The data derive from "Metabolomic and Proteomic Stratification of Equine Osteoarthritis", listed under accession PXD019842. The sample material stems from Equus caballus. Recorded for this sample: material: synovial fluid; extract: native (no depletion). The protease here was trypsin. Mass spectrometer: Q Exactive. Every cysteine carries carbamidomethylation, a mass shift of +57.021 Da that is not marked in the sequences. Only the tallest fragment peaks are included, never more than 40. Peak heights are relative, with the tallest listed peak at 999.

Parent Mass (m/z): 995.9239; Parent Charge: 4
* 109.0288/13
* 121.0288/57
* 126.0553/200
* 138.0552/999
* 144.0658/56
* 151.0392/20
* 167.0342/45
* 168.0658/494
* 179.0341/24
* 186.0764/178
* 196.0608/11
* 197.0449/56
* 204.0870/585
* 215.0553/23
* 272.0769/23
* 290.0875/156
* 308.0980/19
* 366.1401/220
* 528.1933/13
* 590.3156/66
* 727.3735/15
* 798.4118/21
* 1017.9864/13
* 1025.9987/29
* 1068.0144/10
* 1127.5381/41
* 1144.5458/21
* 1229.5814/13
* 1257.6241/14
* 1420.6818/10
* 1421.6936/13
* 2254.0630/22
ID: SSLN[Glycan:HexNAc4Hex5NeuGc1]QTYICSVAHPASSTK (confidence 90%)
Theoretical neutral mass: 3979.6509 Da | Error: +3.9 ppm | Explained intensity: 85% | Source protein: Immunoglobulin heavy constant mu (IGHM, H9GZQ9) | Protein's organism: Equus caballus | Measured neutral mass: 3979.666 Da
Annotation: 138.06 = oxonium HexNAc fragment, 144.07 = oxonium HexNAc fragment, 168.07 = oxonium HexNAc-2H2O, 186.08 = oxonium HexNAc-H2O, 204.09 = oxonium HexNAc, 290.09 = oxonium NeuGc-H2O, 308.10 = oxonium NeuGc, 366.14 = oxonium HexHexNAc, 528.19 = oxonium Hex2HexNAc, 590.32 = y_6, 727.37 = y_7, 798.41 = y_8, 1026.00 = Y0^2, 1127.54 = Y1^2, 1144.55 = y_11, 1257.62 = y_12, 1420.68 = y_13, 1421.69 = y_13 13C, 2254.06 = Y1